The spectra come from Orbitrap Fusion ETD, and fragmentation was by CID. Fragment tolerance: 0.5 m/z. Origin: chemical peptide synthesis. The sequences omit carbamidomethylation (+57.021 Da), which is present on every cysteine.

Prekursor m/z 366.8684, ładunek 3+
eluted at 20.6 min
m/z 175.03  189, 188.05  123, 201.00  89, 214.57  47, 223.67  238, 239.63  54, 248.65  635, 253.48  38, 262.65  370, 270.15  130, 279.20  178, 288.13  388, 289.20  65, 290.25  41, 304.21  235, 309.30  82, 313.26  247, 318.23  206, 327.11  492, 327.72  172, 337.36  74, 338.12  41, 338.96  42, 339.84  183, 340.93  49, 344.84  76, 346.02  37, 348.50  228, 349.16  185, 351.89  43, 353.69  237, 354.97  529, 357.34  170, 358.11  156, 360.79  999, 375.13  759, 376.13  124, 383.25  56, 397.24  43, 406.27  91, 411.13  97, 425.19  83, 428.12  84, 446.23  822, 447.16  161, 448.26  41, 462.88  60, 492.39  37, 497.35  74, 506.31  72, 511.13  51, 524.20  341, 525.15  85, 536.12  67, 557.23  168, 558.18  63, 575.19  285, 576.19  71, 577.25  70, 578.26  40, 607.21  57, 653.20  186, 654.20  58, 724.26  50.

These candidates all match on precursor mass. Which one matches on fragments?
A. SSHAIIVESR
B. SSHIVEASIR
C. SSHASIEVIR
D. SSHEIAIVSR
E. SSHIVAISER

Choice B, SSHIVEASIR.

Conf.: high
Identified fragments: {"y1 or b2": 175.03, "y3^2": 188.05, "y4^2": 223.67, "b5^2": 262.65, "y2-H2O": 270.15, "y5-H2O^2": 279.20, "y2": 288.13, "b6-H2O^2": 318.23, "b6^2": 327.11, "b7-H2O^2": 353.69, "parent-H2O^3": 360.79, "y3": 375.13, "y3 M+1": 376.13, "b8^2": 406.27, "b4": 425.19, "y4": 446.23, "y4 M+1": 447.16, "b5": 524.20, "b5 M+1": 525.15, "y5-H2O": 557.23, "y5": 575.19, "y5 M+1": 576.19, "b6": 653.20, "b6 M+1": 654.20, "b7": 724.26}